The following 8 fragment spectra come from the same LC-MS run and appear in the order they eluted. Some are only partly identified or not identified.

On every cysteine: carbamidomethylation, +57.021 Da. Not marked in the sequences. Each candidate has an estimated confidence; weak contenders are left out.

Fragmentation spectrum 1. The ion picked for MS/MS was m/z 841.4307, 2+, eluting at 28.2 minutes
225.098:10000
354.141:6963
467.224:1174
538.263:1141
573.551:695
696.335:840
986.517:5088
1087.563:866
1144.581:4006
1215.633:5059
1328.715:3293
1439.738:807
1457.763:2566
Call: SHEIAGTPTVEINGTR - probable
Peak identities:
| m/z | ion |
|---|---|
| 225.10 | b2 |
| 354.14 | b3 |
| 986.52 | y9 |
| 1215.63 | y12 |
| 1144.58 | y11 |
| 1328.72 | y13 |
| 1457.76 | y14 |
| 467.22 | b4 |
| 538.26 | b5 |
| 1087.56 | y10 |
| 696.34 | b7 |
| 1439.74 | y14-H2O |

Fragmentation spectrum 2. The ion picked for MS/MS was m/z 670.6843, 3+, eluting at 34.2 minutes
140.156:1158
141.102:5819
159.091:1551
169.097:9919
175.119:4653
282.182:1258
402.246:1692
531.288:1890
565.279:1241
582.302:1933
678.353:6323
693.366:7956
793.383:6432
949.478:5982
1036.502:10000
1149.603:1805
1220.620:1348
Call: YRGTSKPALSGVDFEVQR - confident
Peak identities:
| m/z | ion |
|---|---|
| 1036.50 | y9 |
| 169.10 | PA internal |
| 693.37 | b6 |
| 793.38 | y6 |
| 678.35 | y5 |
| 949.48 | y8 |
| 141.10 | PA-CO internal |
| 175.12 | y1 |
| 531.29 | y4 |
| 1149.60 | y10 |
| 402.25 | y3 |
| 1220.62 | y11 |
| 282.18 | PAL internal |
| 565.28 | b5 |

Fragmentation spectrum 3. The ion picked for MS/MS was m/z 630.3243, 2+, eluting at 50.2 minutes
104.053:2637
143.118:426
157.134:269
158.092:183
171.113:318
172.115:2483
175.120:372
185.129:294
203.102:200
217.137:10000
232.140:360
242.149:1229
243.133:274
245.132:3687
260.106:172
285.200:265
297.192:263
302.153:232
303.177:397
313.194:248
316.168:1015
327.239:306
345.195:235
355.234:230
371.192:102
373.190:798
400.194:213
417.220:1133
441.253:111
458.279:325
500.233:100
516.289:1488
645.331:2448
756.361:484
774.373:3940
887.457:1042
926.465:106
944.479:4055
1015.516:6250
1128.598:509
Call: MLAGLEEVNAGR - confident
Peak identities:
| m/z | ion |
|---|---|
| 217.14 | a2 |
| 1015.52 | y10 |
| 944.48 | y9 |
| 774.37 | y7 |
| 245.13 | b2 |
| 104.05 | imm M |
| 645.33 | y6 |
| 516.29 | y5 |
| 242.15 | LAG internal |
| 417.22 | y4 |
| 887.46 | y8 |
| 316.17 | b3 |
| 373.19 | b4 |
| 1128.60 | y11 |
| 756.36 | y7-H2O |
| 143.12 | GL-CO internal |
| 303.18 | y3 |
| 175.12 | y1 |
| 232.14 | y2 |
| 171.11 | GL internal |
| 185.13 | LA internal |
| 243.13 | LE internal |
| 157.13 | LA-CO internal |
| 345.20 | a4 |
| 355.23 | LAGL internal |
| 400.19 | y4-NH3 |
| 158.09 | y1-NH3 |
| 926.47 | y9-H2O |
| 371.19 | AGLE internal |

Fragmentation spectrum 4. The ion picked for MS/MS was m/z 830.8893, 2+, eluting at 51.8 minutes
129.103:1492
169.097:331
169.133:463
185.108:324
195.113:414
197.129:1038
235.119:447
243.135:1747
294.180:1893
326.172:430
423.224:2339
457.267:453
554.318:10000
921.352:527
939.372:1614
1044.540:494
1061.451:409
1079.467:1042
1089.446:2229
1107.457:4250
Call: HPEESETEPAPPVEL - probable
Peak identities:
| m/z | ion |
|---|---|
| 554.32 | y5 |
| 1107.46 | b10 |
| 423.22 | PPVE internal |
| 1089.45 | b10-H2O |
| 294.18 | PPV internal |
| 243.14 | y2-H2O |
| 939.37 | b8 |
| 1079.47 | a10 |
| 197.13 | PV internal |
| 921.35 | b8-H2O |
| 169.13 | PV-CO internal |
| 457.27 | y4 |
| 235.12 | b2 |
| 326.17 | PVE internal |
| 195.11 | PP internal |
| 169.10 | PA internal |

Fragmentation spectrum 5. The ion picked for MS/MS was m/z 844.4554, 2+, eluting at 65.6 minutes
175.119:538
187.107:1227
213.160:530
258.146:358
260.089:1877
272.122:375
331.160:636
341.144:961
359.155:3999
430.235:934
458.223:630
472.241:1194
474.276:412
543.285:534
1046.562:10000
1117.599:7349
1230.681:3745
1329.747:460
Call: VSGDVIAPYQQEIIR - probable
Peak identities:
| m/z | ion |
|---|---|
| 1046.56 | y8 |
| 1117.60 | y9 |
| 359.16 | b4 |
| 1230.68 | y10 |
| 260.09 | SGD internal |
| 187.11 | b2 |
| 341.14 | b4-H2O |
| 331.16 | a4 |
| 458.22 | b5 |
| 175.12 | y1 |
| 213.16 | VI internal |
| 1329.75 | y11 |
| 272.12 | GDV internal |

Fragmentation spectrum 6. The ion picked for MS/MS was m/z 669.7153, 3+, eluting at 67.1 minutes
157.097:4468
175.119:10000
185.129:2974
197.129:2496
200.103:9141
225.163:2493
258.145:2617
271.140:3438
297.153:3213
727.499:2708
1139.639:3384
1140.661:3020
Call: GVTGLAAGAAVPAEDIALVRR - likely; else GVTGLAAGAAVPAEDLALVRR - unlikely
The I/L forms fit the peaks equally well.
Peak identities, taking the likeliest candidate:
| m/z | ion |
|---|---|
| 175.12 | y1 |
| 200.10 | AAG internal |
| 157.10 | b2 |
| 271.14 | AAGA internal |
| 1139.64 | y10 |
| 297.15 | b4-H2O |
| 185.13 | LA internal |
| 727.50 | y6 |
| 258.15 | b3 |
| 197.13 | VP internal |

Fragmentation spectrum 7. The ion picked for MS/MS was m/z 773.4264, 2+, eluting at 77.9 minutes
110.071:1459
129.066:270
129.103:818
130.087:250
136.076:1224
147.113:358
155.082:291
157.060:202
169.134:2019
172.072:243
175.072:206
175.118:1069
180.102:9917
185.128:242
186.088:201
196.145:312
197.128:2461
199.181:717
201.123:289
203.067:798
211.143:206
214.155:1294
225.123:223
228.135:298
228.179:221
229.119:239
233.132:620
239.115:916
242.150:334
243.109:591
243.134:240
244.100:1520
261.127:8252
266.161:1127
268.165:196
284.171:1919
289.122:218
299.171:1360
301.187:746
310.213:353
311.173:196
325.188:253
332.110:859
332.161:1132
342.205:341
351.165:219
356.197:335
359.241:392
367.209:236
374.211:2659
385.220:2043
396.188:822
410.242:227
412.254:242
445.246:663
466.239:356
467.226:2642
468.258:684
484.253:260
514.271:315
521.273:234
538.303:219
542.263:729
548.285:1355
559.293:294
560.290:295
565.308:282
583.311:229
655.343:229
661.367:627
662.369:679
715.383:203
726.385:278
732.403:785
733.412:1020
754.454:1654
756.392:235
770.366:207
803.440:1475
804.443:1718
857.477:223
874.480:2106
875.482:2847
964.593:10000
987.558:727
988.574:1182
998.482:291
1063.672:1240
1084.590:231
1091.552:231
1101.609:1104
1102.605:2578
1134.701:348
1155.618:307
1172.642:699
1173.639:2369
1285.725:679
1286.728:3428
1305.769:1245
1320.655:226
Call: LM(ox)LANLAAALYTHK - confident
Peak identities:
| m/z | ion |
|---|---|
| 261.13 | b2 |
| 374.21 | b3 |
| 197.13 | b2-CH4SO |
| 874.48 | y8 |
| 385.22 | y3 |
| 284.17 | y2 |
| 803.44 | y7 |
| 110.07 | imm H |
| 299.17 | LAN internal |
| 548.29 | y4 |
| 136.08 | imm Y |
| 266.16 | y2-H2O |
| 1101.61 | y10 |
| 129.10 | y1-H2O |
| 732.40 | y6 |
| 542.26 | b5-NH3 |
| 987.56 | y9 |
| 1172.64 | y11 |
| 1285.73 | y12 |
| 445.25 | b4 |
| 661.37 | y5 |
| 233.13 | a2 |
| 147.11 | y1 |
| 310.21 | b3-CH4SO |
| 356.20 | b3-H2O |
| 1155.62 | y11-NH3 |
| 559.29 | b5 |
| 726.39 | b7-NH3 |
| 130.09 | y1-NH3 |
| 412.25 | LANL internal |
| 367.21 | y3-H2O |
| 1084.59 | y10-NH3 |
| 655.34 | b6-NH3 |
| 715.38 | y6-NH3 |

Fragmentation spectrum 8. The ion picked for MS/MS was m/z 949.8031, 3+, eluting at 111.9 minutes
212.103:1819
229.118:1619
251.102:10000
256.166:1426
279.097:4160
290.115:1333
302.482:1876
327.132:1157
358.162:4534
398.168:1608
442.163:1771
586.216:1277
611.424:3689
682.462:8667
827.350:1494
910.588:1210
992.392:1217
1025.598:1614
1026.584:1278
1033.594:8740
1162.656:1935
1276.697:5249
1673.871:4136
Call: DYYSGVAALFSPNADGGHDLDAPILIR - probable
Peak identities:
| m/z | ion |
|---|---|
| 251.10 | a2 |
| 682.46 | y6 |
| 1276.70 | y12 |
| 279.10 | b2 |
| 1673.87 | y16 |
| 611.42 | y5 |
| 1162.66 | y10 |
| 212.10 | PN internal |
| 442.16 | b3 |
| 229.12 | DL internal |
| 1025.60 | y9 |
| 398.17 | PNAD internal |
| 827.35 | b8 |
| 256.17 | AAL internal |
| 586.22 | b5 |
| 910.59 | y8 |
| 327.13 | YY internal |

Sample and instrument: The sample originates from Microbacterium sp. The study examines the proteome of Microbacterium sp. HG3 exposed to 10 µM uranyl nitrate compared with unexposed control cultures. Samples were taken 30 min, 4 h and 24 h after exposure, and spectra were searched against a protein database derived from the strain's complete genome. Recorded for this sample: strain: HG3. The protease used was trypsin. These spectra were measured on Q Exactive HF.